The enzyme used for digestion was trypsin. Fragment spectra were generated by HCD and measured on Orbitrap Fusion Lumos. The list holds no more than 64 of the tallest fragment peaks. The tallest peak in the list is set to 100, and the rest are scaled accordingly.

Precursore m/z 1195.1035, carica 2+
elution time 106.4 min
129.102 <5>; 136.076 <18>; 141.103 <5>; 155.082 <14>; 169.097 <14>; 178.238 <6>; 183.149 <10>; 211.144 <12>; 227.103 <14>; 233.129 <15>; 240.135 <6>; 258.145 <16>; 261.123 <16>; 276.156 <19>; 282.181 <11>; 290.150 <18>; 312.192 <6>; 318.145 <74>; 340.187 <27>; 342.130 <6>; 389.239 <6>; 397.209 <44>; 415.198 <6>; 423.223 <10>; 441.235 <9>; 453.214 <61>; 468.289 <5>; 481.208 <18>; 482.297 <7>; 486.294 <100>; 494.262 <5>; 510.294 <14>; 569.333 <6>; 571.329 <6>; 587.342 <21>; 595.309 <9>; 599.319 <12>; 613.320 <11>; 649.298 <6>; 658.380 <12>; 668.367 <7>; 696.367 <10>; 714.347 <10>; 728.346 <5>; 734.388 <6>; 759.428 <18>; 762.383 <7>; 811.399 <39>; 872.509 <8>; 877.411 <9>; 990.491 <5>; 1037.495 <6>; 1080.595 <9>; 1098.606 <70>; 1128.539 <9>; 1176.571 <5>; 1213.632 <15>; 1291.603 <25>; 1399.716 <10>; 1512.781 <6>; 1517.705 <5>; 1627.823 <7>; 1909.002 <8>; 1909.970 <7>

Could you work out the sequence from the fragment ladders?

Precursor neutral mass is 2388.192 Da (m/z 1195.1035, charge state 2+).

Reading from the C-terminal end, the y series starts at water plus a proton (19.018):
y2 276.156: +257.138 = a gap (could be E + K, or R + T, in either order)
y3 389.239: +113.083 = L/I
y4 486.294: +97.055 = P
y5 587.342: +101.048 = T
y6 658.380: +71.038 = A
y7 759.428: +101.048 = T
y8 872.509: +113.081 = L/I
y10 1098.606: +226.097 = a gap (could be E + P, in either order)
y11 1213.632: +115.026 = D
y12 1399.716: +186.084 = W
y13 1512.781: +113.065 = L/I
y14 1627.823: +115.042 = D
y 1909.002: +281.179 = a gap (residues unknown)
Difference between MH+ and the last y ion: 480.20 = a gap (residues unknown)

Starting from a proton (1.007), the b series reads from the N-terminus:
b2 261.123: +260.116 = a gap (could be L/I + M(+15.99), or P + Y, in either order)
b3 318.145: +57.022 = G
b4 481.208: +163.063 = Y
b6 649.298: +168.090 = a gap (could be A + P, in either order)
b7 762.383: +113.085 = L/I
b8 877.411: +115.028 = D
b9 990.491: +113.080 = L/I
b10 1176.571: +186.080 = W
b11 1291.603: +115.032 = D
b13 1517.705: +226.102 = a gap (could be E + P, in either order)

Sequence with mass gaps: [gap 260.116]GY[gap 168.090]LDLWD[gap 226.102]LTATPL[gap 257.138]. L stands for leucine or isoleucine, which have the same mass.

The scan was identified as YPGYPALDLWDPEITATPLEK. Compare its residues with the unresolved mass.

- YP: calculated 260.116, observed 260.116
- PA: calculated 168.090, observed 168.090
- PE: calculated 226.095, observed 226.102
- EK: calculated 257.138, observed 257.138
The peptide's calculated mass is 2388.189 Da.

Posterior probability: 0.99
Fragment matches:
- y1-H2O, 129.102
- Imm-Y, 136.076
- internal PA-CO, 141.103
- internal PG, 155.082
- internal PA, 169.097
- internal PL-CO, 183.149
- internal PL, 211.144
- internal PE, 227.103
- a2, 233.129
- y2-H2O, 258.145
- b2, 261.123
- y2, 276.156
- internal PAL, 282.181
- a3, 290.150
- internal TPL, 312.192
- b3, 318.145
- internal PEI, 340.187
- internal DPE, 342.130
- y3, 389.239
- internal PALD, 397.209
- internal DLW, 415.198
- internal PEIT, 441.235
- a4, 453.214
- b4, 481.208
- y4, 486.294
- internal PALDL, 510.294
- y5-H2O, 569.333
- y5, 587.342
- internal PGYPAL, 599.319
- internal PEITAT, 613.320
- b6, 649.298
- y6, 658.380
- internal PALDLW, 696.367
- a7, 734.388
- y7, 759.428
- b7, 762.383
- y8, 872.509
- b8, 877.411
- b9, 990.491
- y10-H2O, 1080.595
- y10, 1098.606
- b10, 1176.571
- y11, 1213.632
- b11, 1291.603
- y12, 1399.716
- y13, 1512.781
- b13, 1517.705
- y14, 1627.823
- y17, 1909.002